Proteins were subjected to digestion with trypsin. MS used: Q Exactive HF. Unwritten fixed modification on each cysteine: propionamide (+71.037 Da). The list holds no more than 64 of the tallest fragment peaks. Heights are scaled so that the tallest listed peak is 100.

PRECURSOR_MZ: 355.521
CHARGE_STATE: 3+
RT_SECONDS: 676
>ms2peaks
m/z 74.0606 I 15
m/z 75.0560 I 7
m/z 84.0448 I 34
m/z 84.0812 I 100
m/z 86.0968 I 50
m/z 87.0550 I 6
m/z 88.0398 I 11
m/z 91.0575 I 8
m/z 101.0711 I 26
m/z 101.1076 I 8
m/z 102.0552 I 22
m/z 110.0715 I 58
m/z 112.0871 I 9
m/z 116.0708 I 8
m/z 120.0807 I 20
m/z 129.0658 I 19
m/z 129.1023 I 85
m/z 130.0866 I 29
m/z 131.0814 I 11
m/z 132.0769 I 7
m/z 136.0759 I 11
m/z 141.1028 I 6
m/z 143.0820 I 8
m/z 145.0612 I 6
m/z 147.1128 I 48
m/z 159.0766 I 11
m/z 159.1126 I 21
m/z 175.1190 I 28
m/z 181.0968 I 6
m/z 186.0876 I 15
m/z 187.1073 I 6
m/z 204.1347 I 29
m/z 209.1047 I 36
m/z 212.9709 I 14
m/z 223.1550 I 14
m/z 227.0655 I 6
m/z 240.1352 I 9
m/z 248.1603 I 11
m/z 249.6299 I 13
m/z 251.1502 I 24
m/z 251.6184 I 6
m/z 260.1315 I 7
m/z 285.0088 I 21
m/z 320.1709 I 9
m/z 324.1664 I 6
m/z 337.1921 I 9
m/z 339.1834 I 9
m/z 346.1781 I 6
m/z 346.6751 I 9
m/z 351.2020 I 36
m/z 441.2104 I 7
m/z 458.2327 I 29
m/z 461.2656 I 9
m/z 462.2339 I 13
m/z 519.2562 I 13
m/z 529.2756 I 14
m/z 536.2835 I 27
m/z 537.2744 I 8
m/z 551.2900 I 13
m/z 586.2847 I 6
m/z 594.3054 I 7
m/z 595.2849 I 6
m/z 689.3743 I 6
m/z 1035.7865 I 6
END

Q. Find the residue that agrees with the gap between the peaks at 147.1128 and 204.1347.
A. Observed difference: 57.0219. Matching residue: glycine (G). Residue mass: 57.0215.

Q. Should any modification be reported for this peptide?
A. No.

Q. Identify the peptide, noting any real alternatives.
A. KQSGGAGQFGK
Estimated confidence: 0.99
Runners-up: none found

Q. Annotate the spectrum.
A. y1 at 147.1128; y1++ at 74.0606; y2 at 204.1347; y3 at 351.2020; y4++ at 240.1352; y5 at 536.2835; b5 at 458.2327; b6 at 529.2756; b7 at 586.2847; y1-H2O at 129.1023; y1-NH3 at 130.0866; y2-NH3 at 187.1073; y4-NH3 at 462.2339; y5-NH3 at 519.2562; y5-NH3++ at 260.1315; y7-NH3++ at 324.1664; b2-H2O++ at 120.0807; b5-NH3 at 441.2104; a1 at 101.1076; internal-GGA at 186.0876; imm. Q-NH3 at 84.0448; imm. K-NH3 at 84.0812; imm. Q at 101.0711

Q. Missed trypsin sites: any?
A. Cleavage was missed after K1, for a total of 1.

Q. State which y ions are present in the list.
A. y1, y2, y3, y4 and y5.

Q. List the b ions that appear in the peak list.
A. b5, b6 and b7.

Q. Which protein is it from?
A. Elongation factor G, mitochondrial (GFM1, A0AAA9TGR1), residues 549 to 559.